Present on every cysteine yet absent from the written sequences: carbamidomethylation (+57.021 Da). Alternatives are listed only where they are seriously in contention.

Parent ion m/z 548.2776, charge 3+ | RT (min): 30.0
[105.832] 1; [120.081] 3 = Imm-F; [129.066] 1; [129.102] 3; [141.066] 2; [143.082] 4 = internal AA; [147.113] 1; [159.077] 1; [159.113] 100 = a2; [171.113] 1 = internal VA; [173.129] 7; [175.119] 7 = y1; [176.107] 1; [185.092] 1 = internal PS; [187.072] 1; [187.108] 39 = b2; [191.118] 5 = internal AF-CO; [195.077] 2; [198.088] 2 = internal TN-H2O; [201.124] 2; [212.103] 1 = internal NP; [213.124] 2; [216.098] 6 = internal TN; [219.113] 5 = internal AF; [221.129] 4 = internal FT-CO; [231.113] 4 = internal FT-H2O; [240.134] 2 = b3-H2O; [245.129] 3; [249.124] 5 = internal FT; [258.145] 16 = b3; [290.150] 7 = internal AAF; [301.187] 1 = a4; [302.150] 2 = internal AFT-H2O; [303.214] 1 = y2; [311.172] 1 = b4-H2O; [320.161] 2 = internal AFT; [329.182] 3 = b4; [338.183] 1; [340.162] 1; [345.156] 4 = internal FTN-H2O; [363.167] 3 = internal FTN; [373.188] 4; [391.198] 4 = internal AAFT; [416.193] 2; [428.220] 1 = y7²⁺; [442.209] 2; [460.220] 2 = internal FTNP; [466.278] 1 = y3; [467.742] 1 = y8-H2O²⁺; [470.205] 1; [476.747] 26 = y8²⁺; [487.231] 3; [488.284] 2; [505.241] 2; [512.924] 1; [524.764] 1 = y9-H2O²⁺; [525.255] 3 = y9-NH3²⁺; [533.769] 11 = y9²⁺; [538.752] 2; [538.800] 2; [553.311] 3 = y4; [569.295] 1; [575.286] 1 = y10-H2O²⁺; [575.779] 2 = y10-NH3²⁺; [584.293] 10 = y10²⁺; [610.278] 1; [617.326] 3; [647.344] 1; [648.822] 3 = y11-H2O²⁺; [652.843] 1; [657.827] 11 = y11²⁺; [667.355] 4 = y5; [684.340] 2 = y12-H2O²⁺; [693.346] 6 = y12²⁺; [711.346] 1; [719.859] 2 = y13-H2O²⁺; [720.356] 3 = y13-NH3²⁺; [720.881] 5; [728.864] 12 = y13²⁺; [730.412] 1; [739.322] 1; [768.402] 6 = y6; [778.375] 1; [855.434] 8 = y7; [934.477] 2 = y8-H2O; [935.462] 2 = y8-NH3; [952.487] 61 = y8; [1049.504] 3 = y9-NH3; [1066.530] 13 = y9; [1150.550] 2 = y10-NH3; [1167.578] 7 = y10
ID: SVAAFTNPSTNSYKR [99%]
Molecular formula: C71H111N21O24
Precursor error: -0.1 ppm
Measured neutral mass: 1641.811 Da

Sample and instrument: The study's record names Sulfurospirillum multivorans and Sulfurospirillum cavolei NBRC 109482. Experimental condition: material: cells; extract: crude extract, short SDS gel cleanup. The sample was digested using trypsin. Measured on Orbitrap Fusion (HCD).